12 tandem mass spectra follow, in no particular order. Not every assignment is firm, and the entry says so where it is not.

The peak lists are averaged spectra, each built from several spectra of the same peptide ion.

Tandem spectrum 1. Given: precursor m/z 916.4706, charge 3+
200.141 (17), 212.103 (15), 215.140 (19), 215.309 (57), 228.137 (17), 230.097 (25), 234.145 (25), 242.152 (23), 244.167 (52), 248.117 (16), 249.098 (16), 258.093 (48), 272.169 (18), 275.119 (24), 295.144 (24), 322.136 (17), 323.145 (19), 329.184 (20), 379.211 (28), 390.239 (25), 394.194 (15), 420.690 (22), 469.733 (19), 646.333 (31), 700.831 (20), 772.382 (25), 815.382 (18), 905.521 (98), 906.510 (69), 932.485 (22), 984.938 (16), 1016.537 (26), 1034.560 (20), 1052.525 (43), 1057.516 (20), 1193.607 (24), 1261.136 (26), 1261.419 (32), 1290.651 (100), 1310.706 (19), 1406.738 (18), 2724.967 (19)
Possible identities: {"QHIPEHDVLLAGFPC(cam)QPFSLAGVSK": 0.90}
Mods: carbamidomethylation on C15
Ions assigned:
ion	m/z
internal-AGV	228.137
y2	234.145
internal-LAG	242.152
b2-H2O	248.117
b2-NH3	249.098
internal-SLAG	329.184
b3	379.211
y4	390.239
b7-NH3^2	420.690
b8-H2O^2	469.733
y9	905.521
y9 isotope	906.510
y10-NH3	1016.537
b9-NH3	1052.525
y11	1193.607
y12	1290.651
b12	1310.706

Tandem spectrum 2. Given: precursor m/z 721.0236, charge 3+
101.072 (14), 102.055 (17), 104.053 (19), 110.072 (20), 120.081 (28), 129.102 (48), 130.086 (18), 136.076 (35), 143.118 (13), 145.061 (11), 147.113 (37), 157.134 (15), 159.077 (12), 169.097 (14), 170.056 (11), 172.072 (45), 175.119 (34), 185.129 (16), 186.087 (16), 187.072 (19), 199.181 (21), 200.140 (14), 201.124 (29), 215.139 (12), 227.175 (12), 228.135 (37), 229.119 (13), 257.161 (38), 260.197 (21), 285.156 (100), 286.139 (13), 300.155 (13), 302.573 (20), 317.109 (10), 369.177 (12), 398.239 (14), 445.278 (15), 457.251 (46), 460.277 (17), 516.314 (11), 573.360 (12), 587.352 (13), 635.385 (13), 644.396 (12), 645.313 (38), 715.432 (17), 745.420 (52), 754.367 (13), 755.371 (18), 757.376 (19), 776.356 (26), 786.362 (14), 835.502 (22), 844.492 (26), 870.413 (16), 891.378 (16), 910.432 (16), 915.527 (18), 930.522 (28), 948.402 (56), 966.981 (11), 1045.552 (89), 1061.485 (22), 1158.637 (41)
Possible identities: {"QVSNLGMGTVLIGDMGMPAGGR": 0.90}
Mods: none
Ions assigned:
ion	m/z
a1	101.072
imm(M)	104.053
y1	175.119
internal-AGG	186.087
a2	200.140
b2	228.135
internal-NLG	285.156
y6-NH3^2	286.139
y5	457.251
y7	645.313
y8	776.356
b9-H2O	870.413
y9	891.378
y10	948.402
y11	1061.485

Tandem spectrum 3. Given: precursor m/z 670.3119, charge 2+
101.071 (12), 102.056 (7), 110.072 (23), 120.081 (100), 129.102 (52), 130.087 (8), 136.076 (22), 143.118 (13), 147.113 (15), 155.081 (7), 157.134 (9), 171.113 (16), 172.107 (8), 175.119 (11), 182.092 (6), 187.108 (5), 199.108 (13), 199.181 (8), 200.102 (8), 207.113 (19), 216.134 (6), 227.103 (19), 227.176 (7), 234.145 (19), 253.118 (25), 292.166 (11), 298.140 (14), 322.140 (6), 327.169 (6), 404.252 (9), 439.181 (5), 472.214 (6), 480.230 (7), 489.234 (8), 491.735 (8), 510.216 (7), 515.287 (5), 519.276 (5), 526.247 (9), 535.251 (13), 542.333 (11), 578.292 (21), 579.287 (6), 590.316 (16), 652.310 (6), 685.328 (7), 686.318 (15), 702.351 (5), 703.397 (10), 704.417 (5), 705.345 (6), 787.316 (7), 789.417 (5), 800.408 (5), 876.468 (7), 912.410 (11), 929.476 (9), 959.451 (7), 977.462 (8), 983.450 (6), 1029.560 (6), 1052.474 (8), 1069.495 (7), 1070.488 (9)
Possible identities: {"QAYKPDPEASFS": 0.90}
Mods: none
Ions assigned:
ion	m/z
a1	101.071
imm(E)	102.056
imm(F)	120.081
imm(Y)	136.076
a2	172.107
b2-H2O	182.092
b2	200.102
y2	253.118
internal-PEA	298.140
y3-H2O	322.140
internal-PDPE	439.181
y9-H2O^2	480.230
y9^2	489.234
b9-H2O^2	491.735
internal-PDPEA	510.216
b10-H2O^2	535.251
b6-H2O	685.328
b6-NH3	686.318
b7	800.408
b8-NH3	912.410
y9-H2O	959.451
y9	977.462
b9-NH3	983.450
b10-H2O	1069.495
b10-NH3	1070.488

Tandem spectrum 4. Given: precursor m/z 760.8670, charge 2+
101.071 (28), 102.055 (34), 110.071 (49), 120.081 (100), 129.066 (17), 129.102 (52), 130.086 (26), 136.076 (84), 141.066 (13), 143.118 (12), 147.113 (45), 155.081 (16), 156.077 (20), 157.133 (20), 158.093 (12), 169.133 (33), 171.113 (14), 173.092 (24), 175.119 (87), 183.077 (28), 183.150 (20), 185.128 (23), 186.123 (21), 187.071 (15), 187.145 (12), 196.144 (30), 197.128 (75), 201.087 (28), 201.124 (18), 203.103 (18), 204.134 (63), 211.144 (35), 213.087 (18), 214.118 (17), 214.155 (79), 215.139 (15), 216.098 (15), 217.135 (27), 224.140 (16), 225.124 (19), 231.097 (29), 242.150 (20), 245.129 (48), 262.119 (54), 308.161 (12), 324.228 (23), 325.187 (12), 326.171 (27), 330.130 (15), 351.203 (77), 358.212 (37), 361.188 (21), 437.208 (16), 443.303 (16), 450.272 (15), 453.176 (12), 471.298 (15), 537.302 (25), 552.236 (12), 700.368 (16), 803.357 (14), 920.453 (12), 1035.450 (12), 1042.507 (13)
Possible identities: {"QLTEEGYYSVFGK": 0.99}
Mods: none
Ions assigned:
ion	m/z
a1	101.071
imm(E)	102.055
imm(F)	120.081
y1-H2O	129.102
y1-NH3	130.086
imm(Y)	136.076
y1	147.113
y2-H2O	186.123
y2	204.134
a2	214.155
b2-H2O	224.140
b2-NH3	225.124
b2	242.150
b3-H2O	325.187
b3-NH3	326.171
y3	351.203
y4	450.272
y5	537.302
y6	700.368
b7-H2O	803.357
y8	920.453

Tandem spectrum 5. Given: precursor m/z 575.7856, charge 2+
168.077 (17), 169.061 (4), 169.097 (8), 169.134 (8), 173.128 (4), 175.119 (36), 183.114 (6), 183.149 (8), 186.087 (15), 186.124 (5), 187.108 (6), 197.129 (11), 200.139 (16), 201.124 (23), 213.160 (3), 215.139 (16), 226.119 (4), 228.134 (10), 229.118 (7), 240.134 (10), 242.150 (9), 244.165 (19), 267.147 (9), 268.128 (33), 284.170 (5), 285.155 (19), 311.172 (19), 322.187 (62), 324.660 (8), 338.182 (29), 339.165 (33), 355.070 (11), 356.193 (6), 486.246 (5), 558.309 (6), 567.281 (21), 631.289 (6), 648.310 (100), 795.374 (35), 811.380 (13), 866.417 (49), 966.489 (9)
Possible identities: {"QGVAFPNDFR": 0.99}
Mods: none
Ions assigned:
ion	m/z
b2-H2O	168.077
b2-NH3	169.061
y1	175.119
b2	186.087
internal-GVA	228.134
b3-H2O	267.147
b3-NH3	268.128
b3	285.155
y2	322.187
y5^2	324.660
b4-H2O	338.182
b4-NH3	339.165
b4	356.193
y5-NH3	631.289
y5	648.310
y6	795.374
b8-H2O	811.380
y7	866.417

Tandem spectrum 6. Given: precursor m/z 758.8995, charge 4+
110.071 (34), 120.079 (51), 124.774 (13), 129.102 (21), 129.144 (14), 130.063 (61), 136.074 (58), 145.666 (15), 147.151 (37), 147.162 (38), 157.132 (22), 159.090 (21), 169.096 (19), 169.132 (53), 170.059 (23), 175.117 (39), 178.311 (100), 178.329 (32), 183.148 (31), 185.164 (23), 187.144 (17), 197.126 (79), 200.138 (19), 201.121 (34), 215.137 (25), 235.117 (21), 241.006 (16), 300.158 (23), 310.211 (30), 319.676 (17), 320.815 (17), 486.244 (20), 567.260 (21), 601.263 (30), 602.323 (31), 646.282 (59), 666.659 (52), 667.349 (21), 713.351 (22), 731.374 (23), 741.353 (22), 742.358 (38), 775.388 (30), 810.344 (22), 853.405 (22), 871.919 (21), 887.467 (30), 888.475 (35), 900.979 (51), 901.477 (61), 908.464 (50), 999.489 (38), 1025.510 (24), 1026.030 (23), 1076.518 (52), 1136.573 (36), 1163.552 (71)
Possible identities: {"PVLPEMTDVHLPLN(deam)LNIEEFKGEQLR": 0.45, "PVLPEMTDVHLPLNLN(deam)IEEFKGEQLR": 0.40}
The fragments leave the site open.
Ions assigned, assuming the first:
ion	m/z
imm(H)	110.071
imm(F)	120.079
a2	169.132
y1	175.117
b2	197.126
b3	310.211
y5	602.323
b6	667.349
y15^2	900.979
y15^2 isotope	901.477
y23^3	908.464
y17^2	1026.030

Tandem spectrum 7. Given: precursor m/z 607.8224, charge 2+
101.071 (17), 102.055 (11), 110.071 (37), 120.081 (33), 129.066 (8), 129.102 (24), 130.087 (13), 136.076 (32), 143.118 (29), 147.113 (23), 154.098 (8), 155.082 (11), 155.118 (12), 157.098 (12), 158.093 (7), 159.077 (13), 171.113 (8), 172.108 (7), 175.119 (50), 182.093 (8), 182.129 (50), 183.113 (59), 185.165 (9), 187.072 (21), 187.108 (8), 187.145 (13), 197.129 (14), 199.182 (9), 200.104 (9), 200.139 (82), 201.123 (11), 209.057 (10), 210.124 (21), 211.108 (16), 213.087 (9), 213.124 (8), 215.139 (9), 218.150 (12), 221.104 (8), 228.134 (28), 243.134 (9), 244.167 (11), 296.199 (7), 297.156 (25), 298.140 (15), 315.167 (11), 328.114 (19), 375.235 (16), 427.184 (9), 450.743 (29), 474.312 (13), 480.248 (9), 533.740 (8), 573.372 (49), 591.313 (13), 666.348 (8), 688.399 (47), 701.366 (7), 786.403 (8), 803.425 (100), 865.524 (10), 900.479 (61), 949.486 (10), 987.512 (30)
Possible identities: {"QVSPN(deam)DVVSIR": 0.99}
Mods: deamidation on N5
Ions assigned:
ion	m/z
a1	101.071
y1-NH3	158.093
y1	175.119
internal-SI-H2O	183.113
internal-VS	187.108
a2	200.139
internal-SI	201.123
b2-H2O	210.124
b2-NH3	211.108
internal-PN(deam)	213.087
b2	228.134
b3-H2O	297.156
b3-NH3	298.140
b3	315.167
internal-PN(deam)D	328.114
y3	375.235
internal-PN(deam)DV	427.184
y8^2	450.743
y5	573.372
y6	688.399
y7-NH3	786.403
y7	803.425
y8	900.479
y9	987.512

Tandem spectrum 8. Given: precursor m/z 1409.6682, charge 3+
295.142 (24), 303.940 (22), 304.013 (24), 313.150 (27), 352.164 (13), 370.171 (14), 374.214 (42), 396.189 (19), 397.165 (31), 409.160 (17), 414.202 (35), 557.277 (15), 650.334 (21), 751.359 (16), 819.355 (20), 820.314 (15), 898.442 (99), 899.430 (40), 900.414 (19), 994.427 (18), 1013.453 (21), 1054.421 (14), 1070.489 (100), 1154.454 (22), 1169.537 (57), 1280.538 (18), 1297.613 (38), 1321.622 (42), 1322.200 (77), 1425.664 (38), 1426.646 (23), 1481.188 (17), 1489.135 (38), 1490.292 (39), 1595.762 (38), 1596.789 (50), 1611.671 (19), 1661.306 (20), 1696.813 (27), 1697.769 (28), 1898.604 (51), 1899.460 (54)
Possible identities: {"QTTTPGTGYVEDGYDQRNTGIYLTGLQQVGDFTFEGAAR": 0.90}
Mods: none
Ions assigned:
ion	m/z
b3-H2O	313.150
y4	374.214
internal-FTF	396.189
b4-H2O	414.202
y6	650.334
y7	751.359
y8	898.442
y8 isotope	899.430
y9	1013.453
y10	1070.489
y11	1169.537
y12-NH3	1280.538
y12	1297.613
y24^2	1321.622
y13	1425.664
y13 isotope	1426.646
y15	1595.762
y15 isotope	1596.789
y16	1696.813

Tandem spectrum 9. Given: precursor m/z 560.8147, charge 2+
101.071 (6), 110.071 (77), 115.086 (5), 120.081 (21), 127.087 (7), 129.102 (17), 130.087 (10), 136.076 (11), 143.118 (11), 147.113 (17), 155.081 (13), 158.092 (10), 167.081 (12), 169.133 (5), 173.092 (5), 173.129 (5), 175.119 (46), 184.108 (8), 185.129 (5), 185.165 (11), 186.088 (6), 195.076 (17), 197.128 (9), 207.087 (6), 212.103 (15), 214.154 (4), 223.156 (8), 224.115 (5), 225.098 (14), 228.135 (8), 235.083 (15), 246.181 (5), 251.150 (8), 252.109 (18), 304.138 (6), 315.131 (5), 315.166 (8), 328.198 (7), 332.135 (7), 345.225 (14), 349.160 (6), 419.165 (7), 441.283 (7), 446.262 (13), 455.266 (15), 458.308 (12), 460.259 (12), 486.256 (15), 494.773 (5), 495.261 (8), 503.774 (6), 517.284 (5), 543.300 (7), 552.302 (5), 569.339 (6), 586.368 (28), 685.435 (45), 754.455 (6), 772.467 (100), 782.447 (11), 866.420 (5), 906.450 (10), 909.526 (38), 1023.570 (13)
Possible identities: {"PNHSVQIGIR": 0.99}
Mods: none
Ions assigned:
ion	m/z
imm(Q)	101.071
imm(H)	110.071
y1-NH3	158.092
y1	175.119
a2	184.108
b2-NH3	195.076
internal-HS-H2O	207.087
b2	212.103
internal-NH-CO	224.115
internal-HS	225.098
internal-VQ	228.135
internal-NH	252.109
internal-SVQ	315.166
y3-NH3	328.198
b3-NH3	332.135
y3	345.225
b3	349.160
b4-NH3	419.165
y4-NH3	441.283
y8-H2O^2	446.262
y8^2	455.266
y4	458.308
y9-NH3^2	503.774
prec-NH3^2	552.302
y5-NH3	569.339
y5	586.368
y6	685.435
y7-H2O	754.455
y7	772.467
y8	909.526
y9	1023.570

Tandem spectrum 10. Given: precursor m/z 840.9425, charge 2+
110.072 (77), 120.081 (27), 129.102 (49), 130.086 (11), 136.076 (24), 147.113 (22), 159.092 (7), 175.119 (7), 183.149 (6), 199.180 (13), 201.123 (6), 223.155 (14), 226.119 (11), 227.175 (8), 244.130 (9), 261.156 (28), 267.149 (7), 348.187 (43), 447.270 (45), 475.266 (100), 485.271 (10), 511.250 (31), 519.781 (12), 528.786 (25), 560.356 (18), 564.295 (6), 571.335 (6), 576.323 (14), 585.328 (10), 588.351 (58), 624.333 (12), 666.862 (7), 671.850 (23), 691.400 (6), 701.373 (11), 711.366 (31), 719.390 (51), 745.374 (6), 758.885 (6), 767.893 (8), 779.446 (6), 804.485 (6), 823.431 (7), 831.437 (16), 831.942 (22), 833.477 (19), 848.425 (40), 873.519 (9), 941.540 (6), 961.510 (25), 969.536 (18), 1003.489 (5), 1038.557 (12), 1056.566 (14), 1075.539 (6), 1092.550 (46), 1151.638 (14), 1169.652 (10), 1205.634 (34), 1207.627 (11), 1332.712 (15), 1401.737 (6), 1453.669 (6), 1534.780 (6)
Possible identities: {"Q(pyro)LLHLMIHSLYSN(deam)K": 0.99}
Mods: cyclisation to pyroglutamate on Q1 and deamidation on N13
Ions assigned:
ion	m/z
imm(H)	110.072
y1-H2O	129.102
y1-NH3	130.086
imm(Y)	136.076
y1	147.113
internal-LL-CO	199.180
internal-SL	201.123
internal-LL	227.175
y2-H2O	244.130
a4	447.270
b4	475.266
b8^2	485.271
b9-H2O^2	519.781
b9^2	528.786
a5	560.356
b10-H2O^2	576.323
b10^2	585.328
b5	588.351
b11^2	666.862
a6	691.400
b6-H2O	701.373
b6	719.390
b13-H2O^2	758.885
b13^2	767.893
prec-H2O^2	831.942
a8	941.540
b8	969.536
b9-H2O	1038.557
b9	1056.566
b10-H2O	1151.638
b10	1169.652
b11	1332.712
b12-H2O	1401.737
b13	1534.780

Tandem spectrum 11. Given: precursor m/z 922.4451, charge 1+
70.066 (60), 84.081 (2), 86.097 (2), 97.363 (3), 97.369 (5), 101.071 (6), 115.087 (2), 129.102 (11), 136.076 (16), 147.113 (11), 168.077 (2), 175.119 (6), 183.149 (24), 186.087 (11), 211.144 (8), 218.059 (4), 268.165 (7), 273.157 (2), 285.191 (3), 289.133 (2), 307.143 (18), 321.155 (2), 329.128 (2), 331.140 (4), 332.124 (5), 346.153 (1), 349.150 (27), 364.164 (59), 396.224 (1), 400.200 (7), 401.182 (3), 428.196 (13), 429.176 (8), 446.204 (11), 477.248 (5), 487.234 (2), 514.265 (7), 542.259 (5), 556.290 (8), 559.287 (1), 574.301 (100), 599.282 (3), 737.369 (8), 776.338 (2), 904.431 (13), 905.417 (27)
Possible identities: {"QGYPIGC(cam)K": 0.99}
Mods: carbamidomethylation on C7
Ions assigned:
ion	m/z
imm(P)	70.066
imm(K-NH3)	84.081
imm(L/I)	86.097
a1	101.071
y1-H2O	129.102
imm(Y)	136.076
y1	147.113
internal-PI-CO	183.149
b2	186.087
internal-PI	211.144
internal-GC(cam)	218.059
internal-PIG	268.165
y2-H2O	289.133
y2	307.143
a3	321.155
internal-IGC(cam)	331.140
y3-H2O	346.153
b3	349.150
y3	364.164
b4-H2O	428.196
b4-NH3	429.176
b4	446.204
y4	477.248
b5-NH3	542.259
b5	559.287
y5	574.301
b6-NH3	599.282
y6	737.369
b7	776.338
prec-H2O	904.431
prec-NH3	905.417

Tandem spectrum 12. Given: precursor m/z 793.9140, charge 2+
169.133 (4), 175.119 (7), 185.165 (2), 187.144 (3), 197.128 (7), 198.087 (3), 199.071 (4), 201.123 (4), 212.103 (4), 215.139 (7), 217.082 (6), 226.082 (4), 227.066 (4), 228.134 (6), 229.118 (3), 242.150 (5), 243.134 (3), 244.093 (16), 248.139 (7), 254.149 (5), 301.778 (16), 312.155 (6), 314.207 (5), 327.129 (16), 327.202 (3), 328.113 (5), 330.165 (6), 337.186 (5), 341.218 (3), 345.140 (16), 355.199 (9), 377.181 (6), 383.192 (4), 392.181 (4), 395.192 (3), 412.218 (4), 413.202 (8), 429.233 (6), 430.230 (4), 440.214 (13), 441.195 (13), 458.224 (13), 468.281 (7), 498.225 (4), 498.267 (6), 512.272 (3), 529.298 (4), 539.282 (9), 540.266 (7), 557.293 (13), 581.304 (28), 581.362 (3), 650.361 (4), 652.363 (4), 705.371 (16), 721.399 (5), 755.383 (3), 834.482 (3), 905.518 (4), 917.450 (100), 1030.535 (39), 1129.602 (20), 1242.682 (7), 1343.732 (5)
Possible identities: {"QDTLVIPDLSC(cam)LGR": 0.99}
Mods: carbamidomethylation on C11
Ions assigned:
ion	m/z
y1	175.119
internal-TL-CO	187.144
internal-TL-H2O	197.128
internal-DT-H2O	199.071
internal-LS	201.123
internal-TL	215.139
internal-DT	217.082
b2-H2O	226.082
b2-NH3	227.066
internal-DL	229.118
b2	244.093
internal-DTL-H2O	312.155
internal-TLV	314.207
b3-H2O	327.129
b3-NH3	328.113
internal-DTL	330.165
b3	345.140
internal-PDLS	413.202
internal-DTLV	429.233
a4	430.230
b4-H2O	440.214
b4-NH3	441.195
b4	458.224
a5	529.298
b5-H2O	539.282
b5-NH3	540.266
b5	557.293
b6-H2O	652.363
y6	705.371
y8	917.450
y9	1030.535
y10	1129.602
y11	1242.682
y12	1343.732

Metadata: Origin (species): Escherichia coli. The spectra were recorded with HCD fragmentation.